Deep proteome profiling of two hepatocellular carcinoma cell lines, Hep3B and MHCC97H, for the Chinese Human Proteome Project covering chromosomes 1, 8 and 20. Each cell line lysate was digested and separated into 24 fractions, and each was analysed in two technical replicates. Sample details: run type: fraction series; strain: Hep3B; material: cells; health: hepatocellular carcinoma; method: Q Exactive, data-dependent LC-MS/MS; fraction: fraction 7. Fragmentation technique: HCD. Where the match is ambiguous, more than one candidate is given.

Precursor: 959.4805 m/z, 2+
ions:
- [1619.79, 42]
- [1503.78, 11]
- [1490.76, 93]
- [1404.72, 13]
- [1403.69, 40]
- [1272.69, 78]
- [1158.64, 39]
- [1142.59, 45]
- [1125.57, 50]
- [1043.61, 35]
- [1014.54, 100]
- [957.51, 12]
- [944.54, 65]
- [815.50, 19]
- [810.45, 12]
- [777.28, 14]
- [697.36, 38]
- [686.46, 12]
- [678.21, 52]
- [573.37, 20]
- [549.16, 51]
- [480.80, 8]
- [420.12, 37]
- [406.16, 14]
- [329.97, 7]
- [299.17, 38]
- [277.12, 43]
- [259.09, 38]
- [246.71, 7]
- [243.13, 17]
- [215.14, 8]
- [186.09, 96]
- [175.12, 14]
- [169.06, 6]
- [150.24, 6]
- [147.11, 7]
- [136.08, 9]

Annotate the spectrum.
ion	m/z
b2-17	169.06
y1	175.12
b2	186.09
internal LT	215.14
internal LE	243.13
internal EE	259.09
b3	299.17
y5	573.37
y6	686.46
y7	815.50
y8	944.54
y9	1043.61
y10	1158.64
y11	1272.69
y13	1490.76
y14	1619.79

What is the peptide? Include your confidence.
GQLESMNDVEELTALLR
How sure: confident, 99%

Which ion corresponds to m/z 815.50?
The ion y7 accounts for m/z 815.50: the last 7 residues (ELTALLR), charge 1+.

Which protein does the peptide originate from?
Smoothelin (SMTN, P53814), residues 84 to 100.

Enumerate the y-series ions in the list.
y1, y5, y6, y7, y8, y9, y10, y11, y13 and y14.

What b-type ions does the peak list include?
b2 and b3.